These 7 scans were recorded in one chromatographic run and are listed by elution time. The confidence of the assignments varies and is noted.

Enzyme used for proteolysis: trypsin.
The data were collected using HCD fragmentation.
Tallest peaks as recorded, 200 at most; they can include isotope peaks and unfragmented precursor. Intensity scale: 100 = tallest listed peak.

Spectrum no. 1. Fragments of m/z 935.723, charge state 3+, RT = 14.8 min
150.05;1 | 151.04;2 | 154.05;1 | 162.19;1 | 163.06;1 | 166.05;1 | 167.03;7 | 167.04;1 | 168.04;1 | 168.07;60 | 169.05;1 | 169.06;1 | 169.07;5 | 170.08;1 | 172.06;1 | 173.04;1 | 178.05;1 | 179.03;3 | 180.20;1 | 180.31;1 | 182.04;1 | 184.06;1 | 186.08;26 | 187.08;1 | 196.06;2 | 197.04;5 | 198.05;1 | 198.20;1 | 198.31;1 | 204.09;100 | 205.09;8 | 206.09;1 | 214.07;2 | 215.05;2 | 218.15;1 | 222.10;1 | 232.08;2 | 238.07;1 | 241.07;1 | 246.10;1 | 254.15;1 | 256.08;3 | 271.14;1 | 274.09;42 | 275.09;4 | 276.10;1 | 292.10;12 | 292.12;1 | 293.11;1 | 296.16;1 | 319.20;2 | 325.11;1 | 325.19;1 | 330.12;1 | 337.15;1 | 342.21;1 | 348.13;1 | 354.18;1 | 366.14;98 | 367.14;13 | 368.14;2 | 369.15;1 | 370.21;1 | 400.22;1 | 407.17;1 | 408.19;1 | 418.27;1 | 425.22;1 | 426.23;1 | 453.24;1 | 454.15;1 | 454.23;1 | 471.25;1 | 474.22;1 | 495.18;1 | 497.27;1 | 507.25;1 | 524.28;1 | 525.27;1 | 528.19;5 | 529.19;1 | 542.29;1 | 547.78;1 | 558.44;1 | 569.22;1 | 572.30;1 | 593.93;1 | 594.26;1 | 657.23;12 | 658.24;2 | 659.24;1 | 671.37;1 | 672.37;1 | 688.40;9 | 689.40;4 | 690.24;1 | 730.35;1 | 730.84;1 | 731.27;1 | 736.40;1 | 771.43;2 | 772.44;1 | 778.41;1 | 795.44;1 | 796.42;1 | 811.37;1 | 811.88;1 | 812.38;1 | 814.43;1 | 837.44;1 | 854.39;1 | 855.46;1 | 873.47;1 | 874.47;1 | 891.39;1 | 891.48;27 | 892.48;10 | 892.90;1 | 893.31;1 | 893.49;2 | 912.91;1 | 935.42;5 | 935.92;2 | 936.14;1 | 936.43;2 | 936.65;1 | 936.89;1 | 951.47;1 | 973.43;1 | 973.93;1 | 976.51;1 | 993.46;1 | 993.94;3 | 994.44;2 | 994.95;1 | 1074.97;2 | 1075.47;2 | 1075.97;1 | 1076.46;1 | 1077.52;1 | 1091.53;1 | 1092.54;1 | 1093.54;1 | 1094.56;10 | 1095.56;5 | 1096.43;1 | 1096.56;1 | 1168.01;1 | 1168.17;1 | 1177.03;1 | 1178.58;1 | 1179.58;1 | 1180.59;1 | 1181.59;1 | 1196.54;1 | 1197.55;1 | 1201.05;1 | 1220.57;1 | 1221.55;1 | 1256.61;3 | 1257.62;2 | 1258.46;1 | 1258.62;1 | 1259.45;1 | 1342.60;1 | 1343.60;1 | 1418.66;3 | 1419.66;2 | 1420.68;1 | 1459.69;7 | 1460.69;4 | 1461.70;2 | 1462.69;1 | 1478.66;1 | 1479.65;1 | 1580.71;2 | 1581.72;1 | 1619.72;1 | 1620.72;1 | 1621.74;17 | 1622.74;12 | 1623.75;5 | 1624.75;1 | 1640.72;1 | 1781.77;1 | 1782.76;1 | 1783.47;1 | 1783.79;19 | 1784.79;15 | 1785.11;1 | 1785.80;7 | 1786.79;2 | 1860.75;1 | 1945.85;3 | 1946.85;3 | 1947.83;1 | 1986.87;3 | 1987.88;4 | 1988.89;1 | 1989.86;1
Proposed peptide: VGN[+2116.7564]VTAK
Estimated confidence: strong, 90%
Assignments: [(319.20, "y3"), (271.14, "b3"), (370.21, "b4"), (342.21, "a4"), (168.07, "oxonium HexNAc-2H2O"), (186.08, "oxonium HexNAc-H2O"), (204.09, "oxonium HexNAc"), (274.09, "oxonium NeuAc-H2O"), (292.10, "oxonium NeuAc"), (366.14, "oxonium HexHexNAc"), (528.19, "oxonium Hex2HexNAc"), (657.23, "oxonium HexHexNAcNeuAc"), (688.40, "Y0"), (891.48, "Y1"), (1094.56, "Y2"), (1256.61, "Y3"), (1418.66, "Y4"), (1580.71, "Y5"), (169.07, "oxonium HexNAc-2H2O 13C"), (187.08, "oxonium HexNAc-H2O 13C"), (205.09, "oxonium HexNAc 13C"), (206.09, "oxonium HexNAc 13C2"), (275.09, "oxonium NeuAc-H2O 13C"), (276.10, "oxonium NeuAc-H2O 13C2"), (293.11, "oxonium NeuAc 13C"), (367.14, "oxonium HexHexNAc 13C"), (368.14, "oxonium HexHexNAc 13C2"), (369.15, "oxonium HexHexNAc 13C3"), (529.19, "oxonium Hex2HexNAc 13C"), (658.24, "oxonium HexHexNAcNeuAc 13C"), (659.24, "oxonium HexHexNAcNeuAc 13C2"), (689.40, "Y0 13C"), (892.48, "Y1 13C"), (893.49, "Y1 13C2"), (1095.56, "Y2 13C"), (1096.56, "Y2 13C2"), (1257.62, "Y3 13C"), (1258.62, "Y3 13C2"), (1419.66, "Y4 13C"), (1581.72, "Y5 13C")]

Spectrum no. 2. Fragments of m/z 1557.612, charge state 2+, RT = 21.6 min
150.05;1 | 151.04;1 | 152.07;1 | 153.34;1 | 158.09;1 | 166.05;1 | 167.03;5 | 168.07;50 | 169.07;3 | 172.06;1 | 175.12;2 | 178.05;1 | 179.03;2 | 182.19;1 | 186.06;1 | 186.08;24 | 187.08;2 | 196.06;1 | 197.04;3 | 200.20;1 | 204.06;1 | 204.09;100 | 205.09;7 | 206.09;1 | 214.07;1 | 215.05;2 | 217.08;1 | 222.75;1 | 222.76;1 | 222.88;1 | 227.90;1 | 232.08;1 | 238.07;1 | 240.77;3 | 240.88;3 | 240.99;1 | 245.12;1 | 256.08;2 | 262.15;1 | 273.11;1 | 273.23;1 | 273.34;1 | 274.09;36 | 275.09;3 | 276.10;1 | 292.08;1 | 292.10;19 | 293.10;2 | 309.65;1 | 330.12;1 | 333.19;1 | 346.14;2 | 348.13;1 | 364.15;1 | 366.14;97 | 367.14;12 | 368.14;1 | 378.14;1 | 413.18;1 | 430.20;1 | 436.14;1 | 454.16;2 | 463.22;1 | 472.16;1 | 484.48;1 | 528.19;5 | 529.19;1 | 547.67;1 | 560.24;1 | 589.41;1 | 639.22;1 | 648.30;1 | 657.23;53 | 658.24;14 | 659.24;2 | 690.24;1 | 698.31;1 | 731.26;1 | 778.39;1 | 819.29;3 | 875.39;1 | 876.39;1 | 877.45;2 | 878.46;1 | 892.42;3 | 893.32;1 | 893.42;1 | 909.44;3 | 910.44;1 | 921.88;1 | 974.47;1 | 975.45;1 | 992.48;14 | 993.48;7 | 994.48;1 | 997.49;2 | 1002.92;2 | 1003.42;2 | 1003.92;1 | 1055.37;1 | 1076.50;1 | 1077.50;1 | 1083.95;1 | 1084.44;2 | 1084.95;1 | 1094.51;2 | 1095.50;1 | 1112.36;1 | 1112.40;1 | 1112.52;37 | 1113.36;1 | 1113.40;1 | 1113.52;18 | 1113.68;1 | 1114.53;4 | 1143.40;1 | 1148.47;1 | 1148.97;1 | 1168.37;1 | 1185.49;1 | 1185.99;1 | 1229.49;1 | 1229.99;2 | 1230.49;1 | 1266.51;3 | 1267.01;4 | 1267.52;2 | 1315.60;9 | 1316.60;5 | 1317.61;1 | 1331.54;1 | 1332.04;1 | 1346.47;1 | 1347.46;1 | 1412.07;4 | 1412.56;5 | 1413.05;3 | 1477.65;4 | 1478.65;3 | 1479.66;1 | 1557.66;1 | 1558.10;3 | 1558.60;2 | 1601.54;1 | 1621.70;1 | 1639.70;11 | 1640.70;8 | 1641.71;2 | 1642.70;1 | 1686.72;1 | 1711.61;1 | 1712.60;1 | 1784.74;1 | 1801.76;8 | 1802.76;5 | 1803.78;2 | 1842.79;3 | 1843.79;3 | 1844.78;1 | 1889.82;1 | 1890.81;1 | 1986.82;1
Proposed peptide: DTFVN[+2204.7724]ASR
Estimated confidence: strong, 90%
Assignments: [(175.12, "y1"), (333.19, "y3"), (364.15, "b3"), (346.14, "b3-H2O"), (168.07, "oxonium HexNAc-2H2O"), (186.08, "oxonium HexNAc-H2O"), (204.09, "oxonium HexNAc"), (274.09, "oxonium NeuAc-H2O"), (292.10, "oxonium NeuAc"), (366.14, "oxonium HexHexNAc"), (528.19, "oxonium Hex2HexNAc"), (657.23, "oxonium HexHexNAcNeuAc"), (909.44, "Y0"), (1112.52, "Y1"), (1315.60, "Y2"), (1477.65, "Y3"), (1639.70, "Y4"), (1801.76, "Y5"), (169.07, "oxonium HexNAc-2H2O 13C"), (187.08, "oxonium HexNAc-H2O 13C"), (205.09, "oxonium HexNAc 13C"), (206.09, "oxonium HexNAc 13C2"), (275.09, "oxonium NeuAc-H2O 13C"), (276.10, "oxonium NeuAc-H2O 13C2"), (293.10, "oxonium NeuAc 13C"), (367.14, "oxonium HexHexNAc 13C"), (368.14, "oxonium HexHexNAc 13C2"), (529.19, "oxonium Hex2HexNAc 13C"), (658.24, "oxonium HexHexNAcNeuAc 13C"), (659.24, "oxonium HexHexNAcNeuAc 13C2"), (910.44, "Y0 13C"), (1113.52, "Y1 13C"), (1114.53, "Y1 13C2"), (1316.60, "Y2 13C"), (1317.61, "Y2 13C2"), (1478.65, "Y3 13C"), (1640.70, "Y4 13C"), (1641.71, "Y4 13C2"), (1802.76, "Y5 13C"), (1803.78, "Y5 13C2")]

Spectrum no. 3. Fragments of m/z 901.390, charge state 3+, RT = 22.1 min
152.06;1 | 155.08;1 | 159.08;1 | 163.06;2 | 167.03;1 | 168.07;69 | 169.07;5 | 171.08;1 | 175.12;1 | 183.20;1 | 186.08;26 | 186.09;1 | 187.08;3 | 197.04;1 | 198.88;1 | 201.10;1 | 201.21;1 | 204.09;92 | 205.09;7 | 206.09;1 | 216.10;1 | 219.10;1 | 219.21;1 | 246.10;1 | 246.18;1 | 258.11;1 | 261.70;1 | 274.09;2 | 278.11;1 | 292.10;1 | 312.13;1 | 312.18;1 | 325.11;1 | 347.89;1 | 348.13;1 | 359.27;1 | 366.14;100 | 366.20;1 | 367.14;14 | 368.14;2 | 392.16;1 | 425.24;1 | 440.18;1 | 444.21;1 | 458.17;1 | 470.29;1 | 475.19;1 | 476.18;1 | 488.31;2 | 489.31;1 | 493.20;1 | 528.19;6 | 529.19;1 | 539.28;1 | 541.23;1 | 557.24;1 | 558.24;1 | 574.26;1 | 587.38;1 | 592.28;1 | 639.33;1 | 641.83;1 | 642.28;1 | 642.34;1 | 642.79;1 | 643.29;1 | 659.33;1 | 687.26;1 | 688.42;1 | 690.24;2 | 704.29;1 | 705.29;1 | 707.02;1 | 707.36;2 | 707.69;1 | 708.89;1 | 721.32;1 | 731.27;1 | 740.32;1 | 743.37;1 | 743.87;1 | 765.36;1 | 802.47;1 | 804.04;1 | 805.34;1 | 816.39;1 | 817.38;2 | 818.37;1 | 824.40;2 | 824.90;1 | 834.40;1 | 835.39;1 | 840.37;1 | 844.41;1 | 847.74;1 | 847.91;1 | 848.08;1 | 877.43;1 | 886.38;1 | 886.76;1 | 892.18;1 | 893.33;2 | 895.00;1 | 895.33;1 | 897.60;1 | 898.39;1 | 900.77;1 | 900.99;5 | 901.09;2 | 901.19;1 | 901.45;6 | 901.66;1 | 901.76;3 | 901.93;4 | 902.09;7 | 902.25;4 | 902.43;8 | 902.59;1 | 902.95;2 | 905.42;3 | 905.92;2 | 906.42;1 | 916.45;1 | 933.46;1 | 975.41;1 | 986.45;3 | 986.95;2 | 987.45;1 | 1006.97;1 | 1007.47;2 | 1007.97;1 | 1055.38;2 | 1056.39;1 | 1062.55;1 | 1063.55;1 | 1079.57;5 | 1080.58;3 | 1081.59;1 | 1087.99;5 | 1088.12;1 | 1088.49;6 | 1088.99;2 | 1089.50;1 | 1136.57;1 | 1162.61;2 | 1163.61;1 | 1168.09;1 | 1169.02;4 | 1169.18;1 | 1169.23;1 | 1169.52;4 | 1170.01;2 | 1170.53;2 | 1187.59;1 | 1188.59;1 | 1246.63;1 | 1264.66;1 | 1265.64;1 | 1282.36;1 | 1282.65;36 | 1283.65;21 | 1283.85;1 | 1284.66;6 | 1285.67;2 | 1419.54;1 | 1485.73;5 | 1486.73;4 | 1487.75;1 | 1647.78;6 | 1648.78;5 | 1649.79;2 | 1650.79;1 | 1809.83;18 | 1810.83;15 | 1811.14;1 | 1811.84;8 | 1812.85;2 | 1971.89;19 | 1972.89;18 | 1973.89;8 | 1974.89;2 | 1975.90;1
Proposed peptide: no confident match

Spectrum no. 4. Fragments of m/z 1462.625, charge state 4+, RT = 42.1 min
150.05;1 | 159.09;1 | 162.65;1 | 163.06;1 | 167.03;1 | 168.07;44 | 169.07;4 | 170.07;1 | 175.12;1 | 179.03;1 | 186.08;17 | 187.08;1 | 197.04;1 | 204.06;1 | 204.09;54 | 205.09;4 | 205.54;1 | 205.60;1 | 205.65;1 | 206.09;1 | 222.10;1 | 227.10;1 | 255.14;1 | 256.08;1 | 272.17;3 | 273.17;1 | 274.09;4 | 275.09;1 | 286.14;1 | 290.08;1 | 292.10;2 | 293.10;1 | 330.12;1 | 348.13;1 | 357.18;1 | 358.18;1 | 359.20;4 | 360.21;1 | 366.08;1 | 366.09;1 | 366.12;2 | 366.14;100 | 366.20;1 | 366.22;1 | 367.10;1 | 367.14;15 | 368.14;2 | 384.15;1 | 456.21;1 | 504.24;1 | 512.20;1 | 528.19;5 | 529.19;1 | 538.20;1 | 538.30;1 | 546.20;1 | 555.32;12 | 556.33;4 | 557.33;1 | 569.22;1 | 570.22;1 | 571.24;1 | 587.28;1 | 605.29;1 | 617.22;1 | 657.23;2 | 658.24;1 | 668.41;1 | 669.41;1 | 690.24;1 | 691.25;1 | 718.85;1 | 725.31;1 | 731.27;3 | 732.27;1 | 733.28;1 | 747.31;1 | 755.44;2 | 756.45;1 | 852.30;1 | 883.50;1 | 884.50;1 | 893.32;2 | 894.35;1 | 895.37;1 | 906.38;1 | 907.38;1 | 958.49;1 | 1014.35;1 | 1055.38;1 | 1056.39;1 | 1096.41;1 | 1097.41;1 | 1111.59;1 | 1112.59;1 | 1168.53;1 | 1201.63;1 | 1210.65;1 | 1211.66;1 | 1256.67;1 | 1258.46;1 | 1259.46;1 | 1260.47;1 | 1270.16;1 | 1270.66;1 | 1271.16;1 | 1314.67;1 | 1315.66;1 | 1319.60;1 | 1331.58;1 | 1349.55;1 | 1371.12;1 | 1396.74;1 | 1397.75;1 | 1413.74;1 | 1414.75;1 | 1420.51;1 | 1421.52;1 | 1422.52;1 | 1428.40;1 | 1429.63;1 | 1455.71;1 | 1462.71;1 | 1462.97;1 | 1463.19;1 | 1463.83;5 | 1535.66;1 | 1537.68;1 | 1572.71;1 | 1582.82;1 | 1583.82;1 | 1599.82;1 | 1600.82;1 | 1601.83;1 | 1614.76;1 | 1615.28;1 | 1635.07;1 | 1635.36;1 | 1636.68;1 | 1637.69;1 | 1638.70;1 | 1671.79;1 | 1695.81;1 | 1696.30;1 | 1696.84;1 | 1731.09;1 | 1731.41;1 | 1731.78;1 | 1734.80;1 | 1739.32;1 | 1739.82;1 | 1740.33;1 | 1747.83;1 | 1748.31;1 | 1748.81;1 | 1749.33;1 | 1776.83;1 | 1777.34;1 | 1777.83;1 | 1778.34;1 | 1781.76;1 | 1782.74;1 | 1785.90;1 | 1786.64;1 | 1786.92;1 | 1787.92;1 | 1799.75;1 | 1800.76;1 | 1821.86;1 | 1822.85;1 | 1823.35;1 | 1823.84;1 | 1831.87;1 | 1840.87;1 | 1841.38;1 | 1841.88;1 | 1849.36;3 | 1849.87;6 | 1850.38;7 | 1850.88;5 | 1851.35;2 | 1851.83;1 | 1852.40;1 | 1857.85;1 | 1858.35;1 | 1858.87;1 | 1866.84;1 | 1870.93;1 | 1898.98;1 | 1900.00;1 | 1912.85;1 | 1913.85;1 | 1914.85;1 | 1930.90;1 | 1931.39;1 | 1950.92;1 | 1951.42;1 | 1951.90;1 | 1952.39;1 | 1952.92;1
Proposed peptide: no reliable match

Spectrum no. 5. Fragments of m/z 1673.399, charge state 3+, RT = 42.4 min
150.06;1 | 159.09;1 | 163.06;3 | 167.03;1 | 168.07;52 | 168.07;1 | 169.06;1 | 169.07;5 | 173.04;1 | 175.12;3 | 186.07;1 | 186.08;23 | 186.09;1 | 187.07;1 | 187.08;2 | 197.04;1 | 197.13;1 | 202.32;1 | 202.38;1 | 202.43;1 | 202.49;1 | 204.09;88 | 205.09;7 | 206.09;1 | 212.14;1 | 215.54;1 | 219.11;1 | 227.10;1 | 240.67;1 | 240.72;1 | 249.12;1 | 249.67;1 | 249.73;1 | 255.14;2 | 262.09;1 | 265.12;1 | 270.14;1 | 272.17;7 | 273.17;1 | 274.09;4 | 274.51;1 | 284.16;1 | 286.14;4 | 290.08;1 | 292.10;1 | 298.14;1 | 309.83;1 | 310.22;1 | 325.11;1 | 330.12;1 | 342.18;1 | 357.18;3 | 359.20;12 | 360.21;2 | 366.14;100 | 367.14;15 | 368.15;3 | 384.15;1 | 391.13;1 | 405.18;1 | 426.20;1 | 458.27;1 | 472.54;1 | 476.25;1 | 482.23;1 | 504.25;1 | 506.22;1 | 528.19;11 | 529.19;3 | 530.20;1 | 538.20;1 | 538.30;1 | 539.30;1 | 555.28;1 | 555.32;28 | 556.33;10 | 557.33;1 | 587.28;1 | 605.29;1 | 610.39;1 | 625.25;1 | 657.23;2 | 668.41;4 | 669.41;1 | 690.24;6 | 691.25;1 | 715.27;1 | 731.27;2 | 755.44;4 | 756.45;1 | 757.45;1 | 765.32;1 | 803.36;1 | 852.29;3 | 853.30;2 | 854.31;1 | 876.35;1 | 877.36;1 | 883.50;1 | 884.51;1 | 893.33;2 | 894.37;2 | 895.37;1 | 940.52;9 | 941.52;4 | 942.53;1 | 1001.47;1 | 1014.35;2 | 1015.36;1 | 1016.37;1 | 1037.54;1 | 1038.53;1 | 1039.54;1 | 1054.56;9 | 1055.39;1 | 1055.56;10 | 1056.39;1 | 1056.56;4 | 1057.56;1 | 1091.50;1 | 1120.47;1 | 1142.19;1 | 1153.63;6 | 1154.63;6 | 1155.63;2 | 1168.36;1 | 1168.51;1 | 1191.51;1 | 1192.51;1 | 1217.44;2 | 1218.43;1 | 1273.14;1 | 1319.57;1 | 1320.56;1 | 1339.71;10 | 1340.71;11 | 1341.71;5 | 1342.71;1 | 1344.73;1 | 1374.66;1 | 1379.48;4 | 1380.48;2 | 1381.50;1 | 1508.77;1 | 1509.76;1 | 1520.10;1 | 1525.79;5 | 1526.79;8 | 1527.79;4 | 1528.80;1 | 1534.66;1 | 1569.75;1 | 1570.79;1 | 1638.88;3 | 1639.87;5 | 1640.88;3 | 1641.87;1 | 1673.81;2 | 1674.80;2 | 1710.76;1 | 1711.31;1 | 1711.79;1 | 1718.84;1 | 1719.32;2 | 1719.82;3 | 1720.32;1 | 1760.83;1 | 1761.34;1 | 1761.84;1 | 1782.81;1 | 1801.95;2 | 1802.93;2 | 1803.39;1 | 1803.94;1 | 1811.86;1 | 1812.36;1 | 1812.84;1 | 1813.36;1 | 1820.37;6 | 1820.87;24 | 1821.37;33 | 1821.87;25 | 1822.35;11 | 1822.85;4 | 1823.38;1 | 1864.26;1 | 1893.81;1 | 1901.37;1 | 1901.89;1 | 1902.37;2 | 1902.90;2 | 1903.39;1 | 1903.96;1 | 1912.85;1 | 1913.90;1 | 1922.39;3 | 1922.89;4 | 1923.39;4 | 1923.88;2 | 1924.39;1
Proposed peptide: unassigned

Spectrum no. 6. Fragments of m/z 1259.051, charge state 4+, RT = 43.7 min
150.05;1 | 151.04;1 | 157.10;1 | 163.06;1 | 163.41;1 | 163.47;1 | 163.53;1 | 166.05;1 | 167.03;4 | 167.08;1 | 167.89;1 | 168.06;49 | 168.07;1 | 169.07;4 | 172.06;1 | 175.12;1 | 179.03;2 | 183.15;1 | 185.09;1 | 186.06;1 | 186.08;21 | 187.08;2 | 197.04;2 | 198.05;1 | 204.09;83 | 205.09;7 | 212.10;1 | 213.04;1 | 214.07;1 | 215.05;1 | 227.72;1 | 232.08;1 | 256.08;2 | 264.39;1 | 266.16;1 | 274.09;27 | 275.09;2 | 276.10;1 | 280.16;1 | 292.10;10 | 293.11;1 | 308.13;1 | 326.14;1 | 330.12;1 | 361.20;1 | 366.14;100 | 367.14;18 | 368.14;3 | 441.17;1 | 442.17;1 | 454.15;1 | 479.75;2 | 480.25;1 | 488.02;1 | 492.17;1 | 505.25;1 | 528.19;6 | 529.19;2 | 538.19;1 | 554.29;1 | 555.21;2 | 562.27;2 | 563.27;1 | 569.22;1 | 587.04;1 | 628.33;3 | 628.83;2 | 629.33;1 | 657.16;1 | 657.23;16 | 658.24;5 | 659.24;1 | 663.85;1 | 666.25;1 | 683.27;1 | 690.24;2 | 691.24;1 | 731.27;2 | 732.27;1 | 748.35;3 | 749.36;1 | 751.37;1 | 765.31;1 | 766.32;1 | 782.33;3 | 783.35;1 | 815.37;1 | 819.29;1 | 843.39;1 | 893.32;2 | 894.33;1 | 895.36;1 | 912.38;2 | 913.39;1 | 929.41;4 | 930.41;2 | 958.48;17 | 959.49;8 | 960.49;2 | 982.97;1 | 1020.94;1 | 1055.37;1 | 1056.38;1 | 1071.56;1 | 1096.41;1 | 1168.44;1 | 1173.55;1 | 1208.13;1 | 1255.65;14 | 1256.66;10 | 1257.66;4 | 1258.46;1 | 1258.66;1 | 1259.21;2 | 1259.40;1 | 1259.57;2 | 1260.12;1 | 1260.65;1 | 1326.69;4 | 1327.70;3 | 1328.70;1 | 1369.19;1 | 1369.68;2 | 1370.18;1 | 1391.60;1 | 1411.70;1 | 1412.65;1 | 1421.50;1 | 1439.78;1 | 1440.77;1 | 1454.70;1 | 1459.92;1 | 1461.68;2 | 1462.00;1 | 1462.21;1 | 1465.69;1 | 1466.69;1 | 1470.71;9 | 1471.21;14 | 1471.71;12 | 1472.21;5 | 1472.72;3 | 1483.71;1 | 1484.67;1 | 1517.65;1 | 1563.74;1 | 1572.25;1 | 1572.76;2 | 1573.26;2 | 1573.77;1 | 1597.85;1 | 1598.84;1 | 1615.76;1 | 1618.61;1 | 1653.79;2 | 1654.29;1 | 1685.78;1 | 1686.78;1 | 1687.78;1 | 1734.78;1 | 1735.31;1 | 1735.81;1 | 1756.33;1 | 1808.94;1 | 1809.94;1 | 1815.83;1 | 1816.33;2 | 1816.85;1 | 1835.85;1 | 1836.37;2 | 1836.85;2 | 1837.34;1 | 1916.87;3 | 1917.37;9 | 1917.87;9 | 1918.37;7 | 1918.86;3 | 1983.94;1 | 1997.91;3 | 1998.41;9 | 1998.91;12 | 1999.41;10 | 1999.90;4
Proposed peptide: NPNNDQVFPNGTLAPSIPIWGGSWR, glycosylated (about 2296 Da of glycan, composition uncertain)
Estimated confidence: strong, 90%
Assignments: [(175.12, "y1"), (562.27, "y5"), (748.35, "y6"), (958.48, "y8"), (479.75, "y8 2+"), (1255.65, "y11"), (628.33, "y11 2+"), (1326.69, "y12"), (663.85, "y12 2+"), (1439.78, "y13"), (555.21, "b5"), (683.27, "b6"), (782.33, "b7"), (929.41, "b8"), (765.31, "b7-NH3"), (912.38, "b8-NH3"), (168.06, "oxonium HexNAc-2H2O"), (186.08, "oxonium HexNAc-H2O"), (204.09, "oxonium HexNAc"), (366.14, "oxonium HexHexNAc"), (528.19, "oxonium Hex2HexNAc"), (1369.19, "Y0 2+"), (1470.71, "Y1 2+"), (1572.25, "Y2 2+"), (157.10, "int PS-CO"), (167.08, "int PS-H2O"), (185.09, "int PS"), (212.10, "int PN"), (326.14, "int PNN"), (441.17, "int PNND"), (169.07, "oxonium HexNAc-2H2O 13C"), (187.08, "oxonium HexNAc-H2O 13C"), (205.09, "oxonium HexNAc 13C"), (367.14, "oxonium HexHexNAc 13C"), (368.14, "oxonium HexHexNAc 13C2"), (442.17, "int PNND 13C"), (480.25, "y8 2+ 13C"), (529.19, "oxonium Hex2HexNAc 13C"), (563.27, "y5 13C"), (628.83, "y11 2+ 13C"), (629.33, "y11 2+ 13C2"), (749.36, "y6 13C"), (766.32, "b7-NH3 13C"), (913.39, "b8-NH3 13C"), (930.41, "b8 13C"), (959.49, "y8 13C"), (960.49, "y8 13C2"), (1256.66, "y11 13C"), (1257.66, "y11 13C2"), (1258.66, "y11 13C3"), (1327.70, "y12 13C"), (1328.70, "y12 13C2"), (1471.21, "Y1 2+ 13C"), (1471.71, "Y1 2+ 13C2"), (1472.21, "Y1 2+ 13C3"), (1572.76, "Y2 2+ 13C"), (1573.26, "Y2 2+ 13C2"), (1573.77, "Y2 2+ 13C3")]

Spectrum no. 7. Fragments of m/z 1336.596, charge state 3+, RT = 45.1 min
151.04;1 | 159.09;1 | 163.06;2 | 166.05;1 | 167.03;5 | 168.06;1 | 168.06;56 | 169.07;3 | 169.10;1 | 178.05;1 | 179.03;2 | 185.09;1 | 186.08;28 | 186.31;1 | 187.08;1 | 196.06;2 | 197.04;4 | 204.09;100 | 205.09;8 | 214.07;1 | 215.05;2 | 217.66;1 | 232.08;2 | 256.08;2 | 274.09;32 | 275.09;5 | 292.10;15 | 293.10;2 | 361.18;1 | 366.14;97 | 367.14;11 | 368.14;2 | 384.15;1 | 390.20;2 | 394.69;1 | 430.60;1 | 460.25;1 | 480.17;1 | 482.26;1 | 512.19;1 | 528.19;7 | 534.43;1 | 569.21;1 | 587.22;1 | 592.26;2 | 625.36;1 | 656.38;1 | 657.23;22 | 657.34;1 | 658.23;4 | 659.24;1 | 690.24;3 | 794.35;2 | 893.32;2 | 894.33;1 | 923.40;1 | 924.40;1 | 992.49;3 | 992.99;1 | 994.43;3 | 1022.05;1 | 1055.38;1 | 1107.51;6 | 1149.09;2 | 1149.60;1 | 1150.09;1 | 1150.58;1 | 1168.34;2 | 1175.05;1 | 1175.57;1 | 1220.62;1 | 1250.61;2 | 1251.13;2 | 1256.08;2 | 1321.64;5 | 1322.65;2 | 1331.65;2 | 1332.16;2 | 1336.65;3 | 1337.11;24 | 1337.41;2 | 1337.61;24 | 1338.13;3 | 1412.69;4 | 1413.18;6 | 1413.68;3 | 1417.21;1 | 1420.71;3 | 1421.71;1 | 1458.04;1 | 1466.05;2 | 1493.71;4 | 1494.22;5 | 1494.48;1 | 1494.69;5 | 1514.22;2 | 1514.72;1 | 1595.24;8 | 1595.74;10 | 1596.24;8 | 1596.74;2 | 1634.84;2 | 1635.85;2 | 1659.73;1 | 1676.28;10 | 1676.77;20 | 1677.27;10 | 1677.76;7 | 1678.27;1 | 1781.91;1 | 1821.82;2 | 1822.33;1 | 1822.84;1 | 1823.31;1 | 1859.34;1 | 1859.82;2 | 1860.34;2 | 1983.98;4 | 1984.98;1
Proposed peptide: FVNVTIVTILAETTSDNEK, glycosylated (about 1914 Da of glycan, composition uncertain)
Estimated confidence: strong, 90%
Assignments: [(390.20, "y3"), (592.26, "y5"), (794.35, "y7"), (923.40, "y8"), (994.43, "y9"), (1107.51, "y10"), (1321.64, "y12"), (1420.71, "y13"), (1634.84, "y15"), (361.18, "b3"), (460.25, "b4"), (656.38, "b6-H2O"), (168.06, "oxonium HexNAc-2H2O"), (186.08, "oxonium HexNAc-H2O"), (204.09, "oxonium HexNAc"), (274.09, "oxonium NeuAc-H2O"), (292.10, "oxonium NeuAc"), (366.14, "oxonium HexHexNAc"), (528.19, "oxonium Hex2HexNAc"), (657.23, "oxonium HexHexNAcNeuAc"), (1149.09, "Y1 2+"), (1250.61, "Y2 2+"), (1331.65, "Y3 2+"), (1412.69, "Y4 2+"), (1493.71, "Y5 2+"), (169.07, "oxonium HexNAc-2H2O 13C"), (187.08, "oxonium HexNAc-H2O 13C"), (205.09, "oxonium HexNAc 13C"), (275.09, "oxonium NeuAc-H2O 13C"), (293.10, "oxonium NeuAc 13C"), (367.14, "oxonium HexHexNAc 13C"), (368.14, "oxonium HexHexNAc 13C2"), (658.23, "oxonium HexHexNAcNeuAc 13C"), (659.24, "oxonium HexHexNAcNeuAc 13C2"), (924.40, "y8 13C"), (1149.60, "Y1 2+ 13C"), (1322.65, "y12 13C"), (1332.16, "Y3 2+ 13C"), (1413.18, "Y4 2+ 13C"), (1413.68, "Y4 2+ 13C2"), (1421.71, "y13 13C"), (1494.22, "Y5 2+ 13C"), (1635.85, "y15 13C")]